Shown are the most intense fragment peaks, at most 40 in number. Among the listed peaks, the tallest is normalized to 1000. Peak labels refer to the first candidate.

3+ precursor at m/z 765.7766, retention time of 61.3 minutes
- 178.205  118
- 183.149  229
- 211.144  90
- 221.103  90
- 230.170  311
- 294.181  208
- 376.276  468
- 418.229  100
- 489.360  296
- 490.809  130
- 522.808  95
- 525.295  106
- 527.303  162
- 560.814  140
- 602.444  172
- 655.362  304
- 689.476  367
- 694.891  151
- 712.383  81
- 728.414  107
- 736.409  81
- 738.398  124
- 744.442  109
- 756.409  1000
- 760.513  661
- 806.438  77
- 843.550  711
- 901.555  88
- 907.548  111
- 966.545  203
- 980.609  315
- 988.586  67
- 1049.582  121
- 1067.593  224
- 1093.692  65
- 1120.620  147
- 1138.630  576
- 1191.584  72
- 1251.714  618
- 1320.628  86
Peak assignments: internal PL-CO (183.149); internal PL (211.144); cleaved tag (230.170); y1 (376.276); y2 (489.360); y7-CH4SO++ (490.809); y7++ (522.808); b3 (527.303); y3 (602.444); b4 (655.362); y4 (689.476); b11++ (694.891); a5 (728.414); b5-H2O (738.398); prec-CH4SO+++ (744.442); b5 (756.409); y5 (760.513); y6-CH4SO (843.550); y6 (907.548); b7 (966.545); y7-CH4SO (980.609); b8-H2O (1049.582); b8 (1067.593); y8-CH4SO (1093.692); b9-H2O (1120.620); b9 (1138.630); b10 (1251.714)
Candidates:
#1 (tmt)-PAEQTPLTALHM(ox)ASLIK(tmt), probability 0.99
PTMs: a TMT 6/10/11-plex tag on the N-terminus, oxidation on M12 and a TMT 6/10/11-plex tag on K17
Chemical formula: C97[13C]8H177N23[15N]2O29S
Calculated mass: 2294.3074 Da
Matched intensity: 86%
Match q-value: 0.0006
Source protein: Aldehyde dehydrogenase, cytosolic 1 (Aldh1a7, O35945)
Residues: 194-210

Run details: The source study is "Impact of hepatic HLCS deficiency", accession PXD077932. The sample material stems from Mus musculus. The protease used was trypsin. Data were collected with HCD fragmentation on Orbitrap Fusion Lumos.